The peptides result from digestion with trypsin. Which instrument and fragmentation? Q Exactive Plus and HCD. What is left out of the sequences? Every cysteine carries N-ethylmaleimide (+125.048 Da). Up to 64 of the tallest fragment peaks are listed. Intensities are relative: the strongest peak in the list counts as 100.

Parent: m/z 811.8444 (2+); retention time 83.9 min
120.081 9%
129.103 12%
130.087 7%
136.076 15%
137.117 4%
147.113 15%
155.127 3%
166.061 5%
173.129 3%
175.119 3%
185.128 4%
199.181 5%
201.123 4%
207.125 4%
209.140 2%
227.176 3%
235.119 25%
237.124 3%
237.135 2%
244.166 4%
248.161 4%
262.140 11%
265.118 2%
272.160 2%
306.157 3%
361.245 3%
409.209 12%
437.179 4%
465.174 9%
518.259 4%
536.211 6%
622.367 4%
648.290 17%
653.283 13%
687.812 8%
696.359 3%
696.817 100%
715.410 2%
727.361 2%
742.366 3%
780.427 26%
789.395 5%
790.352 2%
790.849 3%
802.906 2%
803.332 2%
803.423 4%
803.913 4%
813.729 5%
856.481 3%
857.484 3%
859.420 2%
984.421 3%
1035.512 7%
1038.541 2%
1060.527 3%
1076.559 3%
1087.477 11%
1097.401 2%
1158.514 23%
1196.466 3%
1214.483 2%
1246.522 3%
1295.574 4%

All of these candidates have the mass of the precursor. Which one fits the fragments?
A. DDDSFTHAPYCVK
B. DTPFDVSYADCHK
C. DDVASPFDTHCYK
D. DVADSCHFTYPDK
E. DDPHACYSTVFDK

Result: E, DDPHACYSTVFDK. For the b and y ions, the match counts are 2 for A, 1 for B, 2 for C, 2 for D and 13 for E.

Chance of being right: 0.99
Fragment matches: F immonium at 120.081, y_1-H2O at 129.103, y_1-NH3 at 130.087, Y immonium at 136.076, y_1 at 147.113, internal-TV-CO at 173.129, internal-TV at 201.123, internal-PH-CO at 207.125, internal-PH at 235.119, y_2 at 262.140, internal-PHA at 306.157, y_3 at 409.209, a_4 at 437.179, b_4 at 465.174, b_5 at 536.211, y_10++ at 648.290, y_11-H2O++ at 687.812, y_6 at 696.359, y_11++ at 696.817, parent-NH3++ at 803.332, y_7 at 859.420, y_8 at 1087.477, b_9-H2O at 1097.401, y_9 at 1158.514, b_10-H2O at 1196.466, b_10 at 1214.483, y_10 at 1295.574